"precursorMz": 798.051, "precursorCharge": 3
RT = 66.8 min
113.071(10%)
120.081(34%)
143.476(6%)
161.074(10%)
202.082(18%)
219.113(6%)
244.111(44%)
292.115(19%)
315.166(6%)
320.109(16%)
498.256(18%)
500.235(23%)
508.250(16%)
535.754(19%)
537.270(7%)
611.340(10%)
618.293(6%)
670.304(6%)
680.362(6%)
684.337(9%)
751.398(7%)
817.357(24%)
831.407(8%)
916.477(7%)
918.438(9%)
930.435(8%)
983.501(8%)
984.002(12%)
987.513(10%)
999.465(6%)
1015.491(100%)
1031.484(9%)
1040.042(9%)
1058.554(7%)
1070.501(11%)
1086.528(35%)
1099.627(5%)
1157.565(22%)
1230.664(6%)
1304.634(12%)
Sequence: (cam)-MMPLSAEISAFAAPSFFSAMTK
Confidence in the match: uncertain, 60%
Runners-up: M(cam)MPLSAEISAFAAPSFFSAMTK (outside chance, 10%); MM(cam)PLSAEISAFAAPSFFSAMTK (outside chance, 5%)
Too few site-determining ions to place the modification firmly.
What each peak is under the best match:
537.270 → y5
684.337 → y6
831.407 → y7
918.438 → y8
1015.491 → y9
508.250 → y9²⁺
1086.528 → y10
1157.565 → y11
1304.634 → y12
320.109 → b2
817.357 → b7
930.435 → b8
670.304 → b6-H2O
999.465 → b9-H2O
1070.501 → b10-H2O
161.074 → a1
292.115 → a2
219.113 → internal AF
498.256 → internal PLSAE
611.340 → internal PLSAEI
120.081 → F immonium

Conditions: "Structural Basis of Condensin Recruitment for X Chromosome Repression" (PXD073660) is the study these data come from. Organism of origin: Caenorhabditis elegans. Conditions of this sample: treatment: BS3 cross-linking; dose: 0.5 mM BS3; extract: in-gel trypsin digest of cross-linked bands. Cleaved with trypsin. Spectra were acquired on Orbitrap Ascend.